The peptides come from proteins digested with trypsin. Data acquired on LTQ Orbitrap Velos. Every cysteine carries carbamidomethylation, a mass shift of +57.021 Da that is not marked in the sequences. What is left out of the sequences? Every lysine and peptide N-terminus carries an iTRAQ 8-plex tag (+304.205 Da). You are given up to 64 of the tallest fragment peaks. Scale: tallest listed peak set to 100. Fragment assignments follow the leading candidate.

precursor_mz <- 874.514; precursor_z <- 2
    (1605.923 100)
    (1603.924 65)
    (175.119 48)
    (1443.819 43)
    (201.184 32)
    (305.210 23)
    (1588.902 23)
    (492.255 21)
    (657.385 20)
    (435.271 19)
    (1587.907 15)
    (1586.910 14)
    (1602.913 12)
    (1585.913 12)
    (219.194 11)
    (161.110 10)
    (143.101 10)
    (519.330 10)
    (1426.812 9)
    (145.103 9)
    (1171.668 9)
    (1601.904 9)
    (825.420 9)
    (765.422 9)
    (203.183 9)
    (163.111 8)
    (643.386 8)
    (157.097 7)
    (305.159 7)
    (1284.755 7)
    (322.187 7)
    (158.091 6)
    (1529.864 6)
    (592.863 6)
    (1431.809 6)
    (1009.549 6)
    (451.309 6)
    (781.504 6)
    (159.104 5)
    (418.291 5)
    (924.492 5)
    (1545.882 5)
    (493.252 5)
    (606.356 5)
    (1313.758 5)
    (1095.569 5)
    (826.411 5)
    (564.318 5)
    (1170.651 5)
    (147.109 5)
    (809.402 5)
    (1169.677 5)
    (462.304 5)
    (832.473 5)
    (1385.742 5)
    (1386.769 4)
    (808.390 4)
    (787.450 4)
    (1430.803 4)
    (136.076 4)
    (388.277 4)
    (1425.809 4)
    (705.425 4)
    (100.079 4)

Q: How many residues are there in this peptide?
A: 9 residues.

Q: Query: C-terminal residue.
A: R, that is, arginine.

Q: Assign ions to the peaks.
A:
y1 +R: 175.12
y2 +F: 322.19
y3 +I: 435.27
y4 +E: 564.32
y6 +NF: 825.42
y7 +V: 924.49
b4++: 519.33
b5++ +F: 592.86
b6 +E: 1313.76
b6++: 657.39
b8++ +IF: 787.45
y1-NH3: 158.09
y2-NH3: 305.16
y6-NH3: 808.39
b7-NH3++: 705.43
cleaved tag: 305.21

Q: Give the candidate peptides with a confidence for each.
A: SKVNFEIFR 0.99

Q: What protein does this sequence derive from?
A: Iron starvation induced protein (ISIP2A, B7FYL2), residues 344 to 352.

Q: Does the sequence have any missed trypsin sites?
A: Yes, 1: after K2.

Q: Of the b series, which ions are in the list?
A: b4, b5, b6 and b8.